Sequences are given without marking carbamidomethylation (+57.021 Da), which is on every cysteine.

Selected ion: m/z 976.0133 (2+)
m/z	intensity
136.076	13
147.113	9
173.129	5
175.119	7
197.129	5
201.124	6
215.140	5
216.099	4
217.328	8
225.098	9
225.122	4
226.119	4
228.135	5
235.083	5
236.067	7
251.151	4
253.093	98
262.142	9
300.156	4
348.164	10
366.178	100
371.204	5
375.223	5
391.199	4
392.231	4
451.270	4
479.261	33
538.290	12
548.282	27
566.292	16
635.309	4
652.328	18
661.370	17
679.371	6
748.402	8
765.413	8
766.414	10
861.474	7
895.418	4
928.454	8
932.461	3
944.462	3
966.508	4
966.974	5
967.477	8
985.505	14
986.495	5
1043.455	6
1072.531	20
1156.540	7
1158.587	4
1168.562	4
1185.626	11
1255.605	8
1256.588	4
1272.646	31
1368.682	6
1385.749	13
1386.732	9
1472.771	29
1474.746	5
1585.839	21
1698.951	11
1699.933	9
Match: DHLLSISLSGYINYLDK - secure
Molecular formula: C89H139N21O28
Backbone bonds with an ion: 14 of 16
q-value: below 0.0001
Residues the ladder does not order: D1-H2, G10-Y11
Labelled peaks:
mz,ion
147.113,y1
262.142,y2
375.223,y3
538.290,y4
652.328,y5
765.413,y6
985.505,y8
1072.531,y9
1185.626,y10
1272.646,y11
1385.749,y12
1472.771,y13
1585.839,y14
1698.951,y15
253.093,b2
366.178,b3
479.261,b4
566.292,b5
679.371,b6
766.414,b7
966.508,b9
635.309,y5-17
967.477,y8-18
1255.605,y11-17
1368.682,y12-17
235.083,b2-18
348.164,b3-18
548.282,b5-18
661.370,b6-18
748.402,b7-18
861.474,b8-18
225.098,a2
451.270,a4
173.129,internal LS-28
201.124,internal LS
228.135,internal IN
251.151,internal HL
391.199,internal YIN
136.076,imm. Y

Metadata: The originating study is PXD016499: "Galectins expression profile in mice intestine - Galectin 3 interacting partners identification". Derived from Mus musculus. The study asks whether glycolipid- and galectin-driven (GL-Lect) endocytosis operates in mouse intestinal enterocytes. Galectins in jejunum enterocyte lysates were enriched with lactose beads and identified by MS. His-tagged galectin-3 bound to jejunum (versus PBS alone) was pulled down with Ni-NTA to identify its binding partners. The sample: strain: C57BL/6; material: jejunum enterocytes. The protease used was trypsin. Ion dissociation was performed by HCD.